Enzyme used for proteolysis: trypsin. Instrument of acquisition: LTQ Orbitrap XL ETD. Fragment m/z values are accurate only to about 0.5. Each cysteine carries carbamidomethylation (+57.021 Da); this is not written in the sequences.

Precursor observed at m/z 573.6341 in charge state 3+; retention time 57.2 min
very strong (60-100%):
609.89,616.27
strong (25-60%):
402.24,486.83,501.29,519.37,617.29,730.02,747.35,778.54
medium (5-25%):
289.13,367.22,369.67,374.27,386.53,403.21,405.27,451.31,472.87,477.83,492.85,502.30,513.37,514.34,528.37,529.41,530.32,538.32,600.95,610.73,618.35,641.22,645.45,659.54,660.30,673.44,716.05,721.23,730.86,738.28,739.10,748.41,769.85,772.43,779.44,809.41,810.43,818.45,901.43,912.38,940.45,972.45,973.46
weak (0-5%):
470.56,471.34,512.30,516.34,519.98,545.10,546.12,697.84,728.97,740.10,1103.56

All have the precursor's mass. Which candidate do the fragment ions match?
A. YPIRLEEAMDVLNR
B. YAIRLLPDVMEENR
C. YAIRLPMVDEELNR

A (YPIRLEEAMDVLNR). A count of matched b and y ions gives 22 for A, 7 for B and 10 for C.

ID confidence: firm, 99%
Marked peaks:
289.13 y2
402.24 y3
403.21 y3 13C
451.31 b7^2+
486.83 b8^2+
501.29 y4
512.30 b4-18
519.37 y13^3+
600.95 b10-18^2+
609.89 b10^2+
616.27 y5
617.29 y5 13C
659.54 b11^2+
673.44 y11^2+
716.05 b12^2+
730.02 y12^2+
747.35 y6
748.41 y6 13C
772.43 b6
778.54 y13^2+
818.45 y7
901.43 b7
972.45 b8
973.46 b8 13C
1103.56 b9